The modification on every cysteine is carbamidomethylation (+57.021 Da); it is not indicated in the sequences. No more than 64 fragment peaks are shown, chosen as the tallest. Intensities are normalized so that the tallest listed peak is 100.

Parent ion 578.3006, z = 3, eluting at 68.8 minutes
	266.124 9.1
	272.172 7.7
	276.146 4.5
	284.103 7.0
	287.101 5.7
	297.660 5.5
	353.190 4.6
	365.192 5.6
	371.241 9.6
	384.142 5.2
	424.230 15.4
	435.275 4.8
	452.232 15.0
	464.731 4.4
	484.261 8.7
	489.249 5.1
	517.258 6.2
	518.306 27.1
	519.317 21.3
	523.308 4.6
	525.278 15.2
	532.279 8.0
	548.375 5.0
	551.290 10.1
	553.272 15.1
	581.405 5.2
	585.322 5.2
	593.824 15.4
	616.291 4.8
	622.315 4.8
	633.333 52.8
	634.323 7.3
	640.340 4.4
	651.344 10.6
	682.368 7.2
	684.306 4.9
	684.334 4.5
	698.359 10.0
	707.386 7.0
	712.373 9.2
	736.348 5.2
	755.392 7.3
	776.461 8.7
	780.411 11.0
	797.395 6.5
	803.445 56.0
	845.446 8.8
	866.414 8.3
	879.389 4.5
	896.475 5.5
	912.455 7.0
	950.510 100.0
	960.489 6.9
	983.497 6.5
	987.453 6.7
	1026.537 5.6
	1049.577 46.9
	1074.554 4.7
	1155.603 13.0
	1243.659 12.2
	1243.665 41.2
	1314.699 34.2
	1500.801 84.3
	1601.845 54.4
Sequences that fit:
1. MTSVAGHVFGIDFVPR	weak, 50%
2. MTSVAGHVFGLDFVPR	weak, 50%
Leucine and isoleucine cannot be told apart here.
Precursor neutral mass: 1731.880 Da
Fragment assignments under the best match:
266.124  AGH internal
272.172  y2
365.192  VAGH internal
371.241  y3
518.306  y4
593.824  y10 2+
633.333  y5
684.306  b7
707.386  y13 2+
803.445  y7
950.510  y8
1049.577  y9
1243.659  y11
1314.699  y12
1500.801  y14
1601.845  y15

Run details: Source species: Adineta vaga. Conditions of this sample: material: whole animal soluble protein extract. The proteins were cleaved with trypsin. The measurements were made on timsTOF Pro.